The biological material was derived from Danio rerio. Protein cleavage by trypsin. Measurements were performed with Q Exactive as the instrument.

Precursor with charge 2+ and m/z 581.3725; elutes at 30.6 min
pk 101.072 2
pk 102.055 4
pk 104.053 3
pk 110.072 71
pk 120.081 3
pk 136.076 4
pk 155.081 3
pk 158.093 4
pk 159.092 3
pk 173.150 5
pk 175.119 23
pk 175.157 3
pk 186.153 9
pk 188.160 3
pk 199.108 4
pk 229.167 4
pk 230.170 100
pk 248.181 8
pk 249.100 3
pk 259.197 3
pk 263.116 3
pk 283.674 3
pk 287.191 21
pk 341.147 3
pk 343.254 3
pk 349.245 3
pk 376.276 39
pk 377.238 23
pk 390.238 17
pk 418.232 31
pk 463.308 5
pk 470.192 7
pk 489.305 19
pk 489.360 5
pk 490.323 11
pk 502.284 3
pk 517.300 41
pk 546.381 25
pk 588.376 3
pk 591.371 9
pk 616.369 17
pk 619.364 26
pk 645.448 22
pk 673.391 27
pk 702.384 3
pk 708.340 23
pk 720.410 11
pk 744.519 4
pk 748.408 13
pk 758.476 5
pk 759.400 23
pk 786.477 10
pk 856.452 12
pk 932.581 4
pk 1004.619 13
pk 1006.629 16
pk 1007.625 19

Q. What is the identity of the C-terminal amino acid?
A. K, lysine.

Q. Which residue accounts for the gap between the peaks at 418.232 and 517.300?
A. Observed difference: 99.068. Matching residue: valine (V). Residue mass: 99.068.

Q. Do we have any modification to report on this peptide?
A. Yes. The peptide carries the following: a TMT 6/10/11-plex tag on the N-terminus and a TMT 6/10/11-plex tag on K7.

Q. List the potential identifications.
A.
1. (+229.16)-GMVVGIK(+229.16) 99%

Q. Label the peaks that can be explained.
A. 104.053 [immonium M]; 230.170 [whole tag]; 259.197 [a1]; 287.191 [b1]; 376.276 [y1]; 390.238 [a2]; 418.232 [b2]; 489.305 [a3]; 489.360 [y2]; 517.300 [b3]; 546.381 [y3]; 588.376 [a4]; 616.369 [b4]; 645.448 [y4]; 673.391 [b5]; 744.519 [y5]; 758.476 [a6]; 786.477 [b6]
Likely also present: (+229.16)-FLEEHPGGEEVLR/3 at m/z 580.97, with 175.119 [y1]; 490.323 [b2]; 619.364 [b3]; 748.408 [b4]; 759.400 [y7]; 856.452 [y8]